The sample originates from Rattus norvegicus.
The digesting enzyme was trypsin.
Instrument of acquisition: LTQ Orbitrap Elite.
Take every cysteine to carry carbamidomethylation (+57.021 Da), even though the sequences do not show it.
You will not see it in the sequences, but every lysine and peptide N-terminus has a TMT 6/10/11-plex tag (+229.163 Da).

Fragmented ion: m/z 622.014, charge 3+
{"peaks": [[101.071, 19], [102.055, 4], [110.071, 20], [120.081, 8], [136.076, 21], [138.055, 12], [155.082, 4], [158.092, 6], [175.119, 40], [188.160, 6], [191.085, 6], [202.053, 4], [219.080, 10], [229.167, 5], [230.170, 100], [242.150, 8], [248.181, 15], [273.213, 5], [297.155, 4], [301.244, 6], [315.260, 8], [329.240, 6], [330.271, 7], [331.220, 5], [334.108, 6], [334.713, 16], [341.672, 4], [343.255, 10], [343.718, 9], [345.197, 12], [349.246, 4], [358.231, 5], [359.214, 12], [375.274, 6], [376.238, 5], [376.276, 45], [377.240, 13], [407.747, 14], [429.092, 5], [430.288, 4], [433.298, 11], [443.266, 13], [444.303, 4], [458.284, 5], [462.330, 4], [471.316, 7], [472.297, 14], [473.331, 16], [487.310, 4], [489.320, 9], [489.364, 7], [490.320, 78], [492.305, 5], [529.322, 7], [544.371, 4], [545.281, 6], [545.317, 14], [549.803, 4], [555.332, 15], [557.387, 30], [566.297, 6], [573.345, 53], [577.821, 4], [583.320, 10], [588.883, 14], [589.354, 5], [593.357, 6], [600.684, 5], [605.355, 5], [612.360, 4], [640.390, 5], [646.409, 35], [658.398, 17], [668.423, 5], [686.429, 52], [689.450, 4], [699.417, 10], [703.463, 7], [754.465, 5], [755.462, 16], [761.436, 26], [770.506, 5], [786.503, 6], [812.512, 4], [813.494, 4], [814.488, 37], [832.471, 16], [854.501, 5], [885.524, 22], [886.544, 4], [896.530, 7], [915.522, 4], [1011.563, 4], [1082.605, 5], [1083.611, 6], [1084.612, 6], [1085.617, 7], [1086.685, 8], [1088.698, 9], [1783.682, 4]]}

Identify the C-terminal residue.
It is lysine (K).

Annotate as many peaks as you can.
{"101.071": "imm(Q)", "102.055": "imm(E)", "230.170": "intact tag", "331.220": "a1", "334.108": "internal-M[+15.9949]AD", "359.214": "b1", "376.276": "y1", "444.303": "a2", "472.297": "b2", "490.320": "y2", "555.332": "b3-H2O", "573.345": "b3", "600.684": "precursor-CH4SO^3", "646.409": "y4", "668.423": "b4-H2O", "686.429": "b4", "761.436": "y5", "814.488": "b5", "832.471": "y6", "885.524": "b6"}

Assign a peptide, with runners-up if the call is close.
ELTLQAM[+15.9949]ADGVNK
Certainty: very strong, 99%
Runners-up: nothing close